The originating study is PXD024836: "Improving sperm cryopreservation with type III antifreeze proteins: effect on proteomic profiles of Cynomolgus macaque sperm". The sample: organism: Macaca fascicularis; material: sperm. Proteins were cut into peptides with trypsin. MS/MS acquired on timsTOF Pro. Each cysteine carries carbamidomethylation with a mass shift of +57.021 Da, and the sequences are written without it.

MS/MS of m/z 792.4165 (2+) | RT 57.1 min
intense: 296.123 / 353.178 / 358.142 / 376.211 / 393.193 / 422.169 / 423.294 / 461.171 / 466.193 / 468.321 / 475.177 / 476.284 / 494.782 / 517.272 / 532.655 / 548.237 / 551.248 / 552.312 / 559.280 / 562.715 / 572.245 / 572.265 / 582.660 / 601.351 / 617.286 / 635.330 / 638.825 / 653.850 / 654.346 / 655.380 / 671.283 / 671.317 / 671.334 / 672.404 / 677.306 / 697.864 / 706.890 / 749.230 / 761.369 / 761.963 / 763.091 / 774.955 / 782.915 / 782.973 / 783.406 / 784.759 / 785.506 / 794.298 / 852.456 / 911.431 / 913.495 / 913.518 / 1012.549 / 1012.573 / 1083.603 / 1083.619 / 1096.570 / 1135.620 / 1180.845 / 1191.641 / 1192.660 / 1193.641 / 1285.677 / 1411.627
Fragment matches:
552.312: y(4)
572.265: b(6)
635.330: y(5)-H2O
671.334: b(7)
697.864: y(12)-NH3²⁺
783.406: prec-H2O²⁺
913.495: y(7)
1012.573: y(8)
1083.603: y(9)
Sequences that fit:
1. TAQEAAVFLTLYEK, fairly confident
PTMs: none
Calculated monoisotopic mass: 1582.8243 Da
Error: -3.7 ppm
Share of listed intensity explained: 16%
Bonds covered: 4 of 13